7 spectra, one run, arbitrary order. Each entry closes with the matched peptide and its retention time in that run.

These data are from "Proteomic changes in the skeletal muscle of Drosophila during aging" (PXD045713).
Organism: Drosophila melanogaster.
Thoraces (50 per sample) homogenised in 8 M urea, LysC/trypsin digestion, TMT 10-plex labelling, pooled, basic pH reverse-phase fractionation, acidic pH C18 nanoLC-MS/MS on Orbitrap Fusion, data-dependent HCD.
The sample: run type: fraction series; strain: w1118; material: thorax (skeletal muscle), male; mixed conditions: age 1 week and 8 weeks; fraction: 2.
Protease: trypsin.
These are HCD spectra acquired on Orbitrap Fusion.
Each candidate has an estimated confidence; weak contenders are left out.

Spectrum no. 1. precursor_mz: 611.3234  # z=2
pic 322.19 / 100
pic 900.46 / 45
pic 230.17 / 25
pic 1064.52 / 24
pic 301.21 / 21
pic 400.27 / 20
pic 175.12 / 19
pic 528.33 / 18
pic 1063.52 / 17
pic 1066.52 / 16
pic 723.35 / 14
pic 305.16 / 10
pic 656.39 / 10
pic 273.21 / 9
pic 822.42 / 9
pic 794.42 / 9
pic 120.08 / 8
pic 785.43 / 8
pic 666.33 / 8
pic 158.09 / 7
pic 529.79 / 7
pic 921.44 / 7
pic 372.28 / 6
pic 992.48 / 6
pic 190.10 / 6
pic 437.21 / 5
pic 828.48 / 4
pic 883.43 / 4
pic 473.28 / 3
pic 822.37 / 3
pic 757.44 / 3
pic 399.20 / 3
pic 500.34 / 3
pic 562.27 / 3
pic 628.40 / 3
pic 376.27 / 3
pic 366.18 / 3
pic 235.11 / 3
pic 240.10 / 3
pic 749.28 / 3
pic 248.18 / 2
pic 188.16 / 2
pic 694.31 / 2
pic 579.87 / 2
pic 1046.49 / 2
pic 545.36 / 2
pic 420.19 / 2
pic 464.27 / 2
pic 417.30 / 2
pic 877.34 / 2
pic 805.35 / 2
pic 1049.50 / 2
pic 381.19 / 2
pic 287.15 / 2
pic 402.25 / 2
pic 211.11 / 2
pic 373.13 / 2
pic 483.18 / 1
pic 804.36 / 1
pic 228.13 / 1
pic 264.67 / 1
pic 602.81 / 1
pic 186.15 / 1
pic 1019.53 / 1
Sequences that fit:
#1 (tmt)-AVQQEDFR [99%]
Ions assigned: 175.12 is y1+; 322.19 is y2+; 437.21 is y3+; 694.31 is y5+; 822.37 is y6+; 921.44 is y7+; 301.21 is b1+; 400.27 is b2+; 528.33 is b3+; 656.39 is b4+; 785.43 is b5+; 900.46 is b6+; 158.09 is y1-NH3+; 305.16 is y2-NH3+; 420.19 is y3-NH3+; 804.36 is y6-H2O+; 805.35 is y6-NH3+; 883.43 is b6-NH3+; 273.21 is a1+; 372.28 is a2+; 500.34 is a3+; 628.40 is a4+; 757.44 is a5+; 602.81 is precursor-NH3++; 228.13 is internal VQ; 373.13 is internal QED; 120.08 is imm F; 230.17 is whole tag
tR = 31.6 min

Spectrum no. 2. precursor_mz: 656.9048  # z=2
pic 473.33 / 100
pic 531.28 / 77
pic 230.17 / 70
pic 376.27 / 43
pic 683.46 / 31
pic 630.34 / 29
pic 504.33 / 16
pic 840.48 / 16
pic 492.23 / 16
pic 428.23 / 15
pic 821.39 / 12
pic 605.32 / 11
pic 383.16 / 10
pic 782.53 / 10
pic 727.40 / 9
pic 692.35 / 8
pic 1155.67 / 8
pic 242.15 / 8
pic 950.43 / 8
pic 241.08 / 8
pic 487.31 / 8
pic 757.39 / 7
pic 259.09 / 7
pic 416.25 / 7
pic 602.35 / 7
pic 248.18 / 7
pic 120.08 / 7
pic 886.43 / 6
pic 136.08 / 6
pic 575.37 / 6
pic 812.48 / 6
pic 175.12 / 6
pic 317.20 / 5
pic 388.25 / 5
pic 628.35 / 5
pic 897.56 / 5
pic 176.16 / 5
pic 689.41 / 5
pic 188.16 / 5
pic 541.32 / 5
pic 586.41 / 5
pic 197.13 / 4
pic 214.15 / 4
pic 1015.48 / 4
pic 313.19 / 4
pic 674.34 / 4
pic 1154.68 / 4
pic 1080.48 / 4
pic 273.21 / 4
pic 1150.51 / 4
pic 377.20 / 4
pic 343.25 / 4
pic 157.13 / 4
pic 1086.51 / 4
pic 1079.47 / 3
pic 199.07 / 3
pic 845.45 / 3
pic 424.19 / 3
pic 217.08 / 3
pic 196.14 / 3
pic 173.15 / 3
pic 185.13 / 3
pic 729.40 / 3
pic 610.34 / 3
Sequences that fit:
#1 (tmt)-WDVPIPK(tmt) [99%]
Ions assigned: 376.27 is y1+; 473.33 is y2+; 586.41 is y3+; 683.46 is y4+; 782.53 is y5+; 897.56 is y6+; 416.25 is b1+; 531.28 is b2+; 630.34 is b3+; 727.40 is b4+; 840.48 is b5+; 388.25 is a1+; 602.35 is a3+; 812.48 is a5+; 197.13 is internal VP; 230.17 is whole tag
tR = 94.7 min

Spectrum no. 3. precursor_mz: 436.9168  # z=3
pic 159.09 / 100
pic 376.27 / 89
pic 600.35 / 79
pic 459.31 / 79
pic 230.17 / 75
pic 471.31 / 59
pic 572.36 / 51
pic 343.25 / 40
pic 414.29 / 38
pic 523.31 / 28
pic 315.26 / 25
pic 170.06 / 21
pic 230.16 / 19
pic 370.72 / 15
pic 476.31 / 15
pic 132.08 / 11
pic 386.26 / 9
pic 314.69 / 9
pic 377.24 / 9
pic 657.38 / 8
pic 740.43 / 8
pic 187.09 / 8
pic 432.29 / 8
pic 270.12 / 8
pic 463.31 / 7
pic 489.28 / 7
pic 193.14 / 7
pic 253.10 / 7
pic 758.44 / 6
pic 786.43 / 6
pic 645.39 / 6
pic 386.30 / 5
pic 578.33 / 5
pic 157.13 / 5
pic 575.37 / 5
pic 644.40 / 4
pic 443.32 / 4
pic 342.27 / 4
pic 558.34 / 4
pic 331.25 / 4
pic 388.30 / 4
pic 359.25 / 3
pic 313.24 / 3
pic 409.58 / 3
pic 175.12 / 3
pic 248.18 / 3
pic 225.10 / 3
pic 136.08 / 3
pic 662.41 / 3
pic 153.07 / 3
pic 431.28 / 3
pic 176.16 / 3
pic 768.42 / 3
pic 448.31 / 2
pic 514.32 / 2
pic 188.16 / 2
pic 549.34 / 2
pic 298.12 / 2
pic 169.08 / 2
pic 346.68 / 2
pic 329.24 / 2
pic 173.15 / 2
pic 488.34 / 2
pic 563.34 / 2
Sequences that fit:
#1 (tmt)-IAGEWM(ox)K(tmt) [99%]
Ions assigned: 376.27 is y1+; 523.31 is y2+; 343.25 is b1+; 414.29 is b2+; 471.31 is b3+; 600.35 is b4+; 786.43 is b5+; 359.25 is y1-NH3+; 459.31 is y2-CH4SO+; 645.39 is y3-CH4SO+; 346.68 is y3-NH3++; 768.42 is b5-H2O+; 315.26 is a1+; 386.30 is a2+; 443.32 is a3+; 572.36 is a4+; 758.44 is a5+; 159.09 is imm W; 230.17 is whole tag
tR = 57.2 min

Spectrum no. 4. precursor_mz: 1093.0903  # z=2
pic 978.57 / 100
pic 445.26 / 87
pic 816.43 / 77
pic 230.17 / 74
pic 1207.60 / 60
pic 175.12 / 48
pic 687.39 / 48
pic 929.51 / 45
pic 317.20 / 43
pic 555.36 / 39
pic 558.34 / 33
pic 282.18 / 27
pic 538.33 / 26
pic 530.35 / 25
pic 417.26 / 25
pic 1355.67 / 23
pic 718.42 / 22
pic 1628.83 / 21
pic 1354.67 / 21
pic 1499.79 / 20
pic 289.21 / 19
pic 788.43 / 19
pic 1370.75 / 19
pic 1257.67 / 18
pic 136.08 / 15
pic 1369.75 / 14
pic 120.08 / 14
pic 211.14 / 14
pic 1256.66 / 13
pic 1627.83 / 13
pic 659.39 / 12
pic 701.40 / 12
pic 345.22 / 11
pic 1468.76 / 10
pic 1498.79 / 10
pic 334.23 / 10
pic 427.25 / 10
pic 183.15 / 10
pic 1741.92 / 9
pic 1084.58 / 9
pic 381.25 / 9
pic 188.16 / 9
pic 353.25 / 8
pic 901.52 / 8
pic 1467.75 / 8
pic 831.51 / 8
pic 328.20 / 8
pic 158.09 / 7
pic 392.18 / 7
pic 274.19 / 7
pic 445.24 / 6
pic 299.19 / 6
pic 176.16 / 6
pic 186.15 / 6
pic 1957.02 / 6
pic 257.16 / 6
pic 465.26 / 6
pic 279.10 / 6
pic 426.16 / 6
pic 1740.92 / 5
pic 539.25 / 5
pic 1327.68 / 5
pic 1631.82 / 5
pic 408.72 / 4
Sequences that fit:
#1 (tmt)-SQIEELYDFIYPLAVR [99%]
Ions assigned: 175.12 is y1+; 274.19 is y2+; 345.22 is y3+; 555.36 is y5+; 718.42 is y6+; 831.51 is y7+; 978.57 is y8+; 1256.66 is y10+; 1369.75 is y11+; 1498.79 is y12+; 1627.83 is y13+; 1740.92 is y14+; 317.20 is b1+; 445.26 is b2+; 558.34 is b3+; 687.39 is b4+; 816.43 is b5+; 929.51 is b6+; 1207.60 is b8+; 1354.67 is b9+; 1467.75 is b10+; 158.09 is y1-NH3+; 257.16 is y2-NH3+; 328.20 is y3-NH3+; 538.33 is y5-NH3+; 701.40 is y6-NH3+; 427.25 is b2-H2O+; 289.21 is a1+; 417.26 is a2+; 530.35 is a3+; 659.39 is a4+; 788.43 is a5+; 901.52 is a6+; 1084.58 is precursor-NH3++; 183.15 is internal PL-CO; 211.14 is internal PL; 279.10 is internal YD; 282.18 is internal PLA; 381.25 is internal PLAV; 392.18 is internal LYD; 426.16 is internal YDF; 445.24 is internal YPLA; 539.25 is internal LYDF; 120.08 is imm F; 136.08 is imm Y; 230.17 is whole tag; 1257.67 is y10+ isotope; 1355.67 is b9+ isotope; 1370.75 is y11+ isotope; 1468.76 is b10+ isotope; 1628.83 is y13+ isotope; 1741.92 is y14+ isotope
tR = 142.8 min

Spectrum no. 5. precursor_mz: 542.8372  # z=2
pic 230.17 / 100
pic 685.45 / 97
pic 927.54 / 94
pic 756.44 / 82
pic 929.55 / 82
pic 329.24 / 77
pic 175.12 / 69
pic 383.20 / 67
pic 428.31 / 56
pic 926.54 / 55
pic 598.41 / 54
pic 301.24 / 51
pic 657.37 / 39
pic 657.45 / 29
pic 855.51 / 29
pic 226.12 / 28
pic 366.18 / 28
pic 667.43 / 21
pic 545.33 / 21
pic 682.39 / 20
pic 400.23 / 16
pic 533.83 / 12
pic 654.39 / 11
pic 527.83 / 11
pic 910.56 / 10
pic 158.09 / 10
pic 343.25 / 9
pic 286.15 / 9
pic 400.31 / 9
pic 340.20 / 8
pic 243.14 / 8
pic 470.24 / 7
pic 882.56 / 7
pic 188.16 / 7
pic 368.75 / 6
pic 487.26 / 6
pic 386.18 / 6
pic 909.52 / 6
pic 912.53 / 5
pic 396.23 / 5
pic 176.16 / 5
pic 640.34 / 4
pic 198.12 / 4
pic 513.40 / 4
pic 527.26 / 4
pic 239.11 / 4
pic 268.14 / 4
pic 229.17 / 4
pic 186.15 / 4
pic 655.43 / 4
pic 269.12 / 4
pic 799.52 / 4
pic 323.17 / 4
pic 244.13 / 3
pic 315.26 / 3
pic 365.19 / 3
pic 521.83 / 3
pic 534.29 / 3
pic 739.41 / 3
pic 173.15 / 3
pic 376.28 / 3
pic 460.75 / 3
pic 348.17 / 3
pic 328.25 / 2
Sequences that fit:
#1 (tmt)-VVLGSPQR [95%]
Ions assigned: 175.12 is y1+; 400.23 is y3+; 487.26 is y4+; 657.37 is y6+; 756.44 is y7+; 329.24 is b1+; 428.31 is b2+; 598.41 is b4+; 685.45 is b5+; 910.56 is b7+; 158.09 is y1-NH3+; 286.15 is y2-NH3+; 383.20 is y3-NH3+; 470.24 is y4-NH3+; 527.26 is y5-NH3+; 640.34 is y6-NH3+; 739.41 is y7-NH3+; 667.43 is b5-H2O+; 301.24 is a1+; 400.31 is a2+; 513.40 is a3+; 657.45 is a5+; 882.56 is a7+; 533.83 is precursor-H2O++; 198.12 is internal PQ-CO; 226.12 is internal PQ; 230.17 is whole tag
tR = 40.1 min

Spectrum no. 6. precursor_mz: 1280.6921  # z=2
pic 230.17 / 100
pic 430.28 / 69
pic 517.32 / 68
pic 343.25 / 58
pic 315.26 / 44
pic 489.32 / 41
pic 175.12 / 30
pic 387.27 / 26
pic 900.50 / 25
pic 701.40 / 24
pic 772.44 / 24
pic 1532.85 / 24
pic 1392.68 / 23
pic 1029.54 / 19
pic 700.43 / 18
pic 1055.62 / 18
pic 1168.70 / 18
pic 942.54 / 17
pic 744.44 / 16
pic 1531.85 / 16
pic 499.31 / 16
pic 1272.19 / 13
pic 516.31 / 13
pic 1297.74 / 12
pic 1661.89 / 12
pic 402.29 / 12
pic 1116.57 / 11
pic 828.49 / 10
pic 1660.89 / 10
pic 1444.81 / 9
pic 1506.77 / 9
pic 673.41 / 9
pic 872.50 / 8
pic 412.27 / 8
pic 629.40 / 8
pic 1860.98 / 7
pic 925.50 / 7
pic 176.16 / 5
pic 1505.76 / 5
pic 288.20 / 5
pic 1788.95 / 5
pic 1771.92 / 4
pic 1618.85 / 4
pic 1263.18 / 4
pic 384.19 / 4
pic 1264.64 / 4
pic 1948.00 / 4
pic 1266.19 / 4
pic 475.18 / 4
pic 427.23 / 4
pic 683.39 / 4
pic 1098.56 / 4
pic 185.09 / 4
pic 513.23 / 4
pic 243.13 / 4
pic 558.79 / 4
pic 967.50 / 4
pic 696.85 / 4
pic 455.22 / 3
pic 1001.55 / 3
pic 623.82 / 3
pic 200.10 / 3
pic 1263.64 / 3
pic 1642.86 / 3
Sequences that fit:
#1 (tmt)-LSSPSAQESFELLNQAIEVLR [99%]
Ions assigned: 175.12 is y1+; 288.20 is y2+; 387.27 is y3+; 516.31 is y4+; 629.40 is y5+; 700.43 is y6+; 828.49 is y7+; 942.54 is y8+; 1055.62 is y9+; 1168.70 is y10+; 1297.74 is y11+; 1444.81 is y12+; 1531.85 is y13+; 1660.89 is y14+; 1788.95 is y15+; 343.25 is b1+; 430.28 is b2+; 517.32 is b3+; 701.40 is b5+; 772.44 is b6+; 900.50 is b7+; 1029.54 is b8+; 1116.57 is b9+; 1263.64 is b10+; 1392.68 is b11+; 1505.76 is b12+; 1618.85 is b13+; 925.50 is y8-NH3+; 1642.86 is y14-H2O+; 1771.92 is y15-NH3+; 412.27 is b2-H2O+; 499.31 is b3-H2O+; 683.39 is b5-H2O+; 1098.56 is b9-H2O+; 315.26 is a1+; 402.29 is a2+; 489.32 is a3+; 673.41 is a5+; 744.44 is a6+; 872.50 is a7+; 1001.55 is a8+; 1272.19 is precursor-NH3++; 185.09 is internal SP; 200.10 is internal AQ; 243.13 is internal EL; 384.19 is internal PSAQ; 427.23 is internal LNQA; 513.23 is internal PSAQE; 230.17 is whole tag; 1264.64 is b10+ isotope; 1532.85 is y13+ isotope; 1661.89 is y14+ isotope
tR = 143.8 min

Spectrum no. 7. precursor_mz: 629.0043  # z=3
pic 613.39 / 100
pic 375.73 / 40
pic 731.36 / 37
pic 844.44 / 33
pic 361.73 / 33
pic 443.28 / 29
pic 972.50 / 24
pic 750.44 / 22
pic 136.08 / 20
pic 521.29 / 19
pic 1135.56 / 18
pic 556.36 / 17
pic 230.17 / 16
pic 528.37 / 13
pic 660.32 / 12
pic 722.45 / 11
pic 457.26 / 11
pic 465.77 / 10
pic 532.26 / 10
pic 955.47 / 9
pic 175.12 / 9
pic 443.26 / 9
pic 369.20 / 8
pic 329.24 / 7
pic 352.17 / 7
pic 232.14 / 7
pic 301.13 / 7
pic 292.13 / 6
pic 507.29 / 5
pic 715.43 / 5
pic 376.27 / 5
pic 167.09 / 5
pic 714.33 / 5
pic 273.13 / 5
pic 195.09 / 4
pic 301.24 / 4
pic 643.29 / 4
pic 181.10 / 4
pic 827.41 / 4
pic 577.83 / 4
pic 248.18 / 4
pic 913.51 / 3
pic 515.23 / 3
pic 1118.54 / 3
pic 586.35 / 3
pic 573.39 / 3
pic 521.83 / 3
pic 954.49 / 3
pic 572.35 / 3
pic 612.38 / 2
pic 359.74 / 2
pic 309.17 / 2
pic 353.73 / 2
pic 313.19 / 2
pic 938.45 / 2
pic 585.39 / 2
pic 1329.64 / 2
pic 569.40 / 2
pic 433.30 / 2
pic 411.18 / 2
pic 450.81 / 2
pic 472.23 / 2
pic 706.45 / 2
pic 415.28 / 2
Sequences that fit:
#1 (tmt)-VNIGHYQLAQYHGR [99%]
Ions assigned: 175.12 is y1+; 232.14 is y2+; 369.20 is y3+; 532.26 is y4+; 660.32 is y5+; 731.36 is y6+; 844.44 is y7+; 972.50 is y8+; 1135.56 is y9+; 1329.64 is y11+; 329.24 is b1+; 443.28 is b2+; 556.36 is b3+; 613.39 is b4+; 750.44 is b5+; 375.73 is b5++; 913.51 is b6+; 457.26 is b6++; 521.29 is b7++; 577.83 is b8++; 352.17 is y3-NH3+; 515.23 is y4-NH3+; 643.29 is y5-NH3+; 714.33 is y6-NH3+; 827.41 is y7-NH3+; 955.47 is y8-NH3+; 1118.54 is y9-NH3+; 301.24 is a1+; 415.28 is a2+; 528.37 is a3+; 585.39 is a4+; 722.45 is a5+; 167.09 is internal GH-CO; 195.09 is internal GH; 273.13 is internal HY-CO; 292.13 is internal YQ; 301.13 is internal HY; 313.19 is internal QLA; 136.08 is imm Y; 230.17 is whole tag
tR = 41.7 min